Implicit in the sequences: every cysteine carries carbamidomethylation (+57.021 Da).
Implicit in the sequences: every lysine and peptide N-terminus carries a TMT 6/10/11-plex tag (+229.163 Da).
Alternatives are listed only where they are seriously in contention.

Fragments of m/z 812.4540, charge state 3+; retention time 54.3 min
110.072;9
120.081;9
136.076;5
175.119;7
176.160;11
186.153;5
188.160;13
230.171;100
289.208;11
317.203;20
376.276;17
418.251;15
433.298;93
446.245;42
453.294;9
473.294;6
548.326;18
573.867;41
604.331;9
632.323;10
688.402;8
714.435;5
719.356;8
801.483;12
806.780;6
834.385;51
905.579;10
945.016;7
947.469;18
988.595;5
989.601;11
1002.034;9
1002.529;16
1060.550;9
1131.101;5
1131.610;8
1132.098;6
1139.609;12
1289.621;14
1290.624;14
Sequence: SEWSDLLNDLQKDGK (confidence 99%)
Formula: C99[13C]12H178N23[15N]3O34
Precursor mass error: +3.7 ppm
Cleavages seen: 12 of 14
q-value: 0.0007
Measured neutral mass: 2434.340 Da
Order taken from the database: N8-D9, L10-Q11
Assignments: 230.171 = cleaved tag | 433.298 = y2 | 834.385 = b5 | 446.245 = b2 | 573.867 = y6(2+) | 317.203 = b1 | 548.326 = y3 | 947.469 = b6 | 376.276 = y1 | 1002.529 = b13(2+) 13C | 418.251 = a2 | 1290.624 = b9 13C | 1289.621 = b9 | 801.483 = y10(2+) | 289.208 = a1 | 632.323 = b3 | 905.579 = y4 | 1060.550 = b7 | 604.331 = a3 | 1002.034 = b13(2+) | 453.294 = y4(2+) | 688.402 = y8(2+) | 719.356 = b4 | 806.780 = parent-NH3(3+) | 473.294 = KD internal | 714.435 = DLQK internal

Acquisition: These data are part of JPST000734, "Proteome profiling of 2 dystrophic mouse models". The sample was sourced from Mus musculus. Experimental condition: strain: C57BL/6 background; material: tibialis anterior muscle; health: mixed: healthy and Duchenne muscular dystrophy models; time: 80 weeks of age; multiplexed genotypes: wild type, mdx, mdx52 (3 mice each); fraction: IEF fraction 31. The proteins underwent trypsin digestion. The instrument in this experiment was Q Exactive; ions were fragmented by HCD.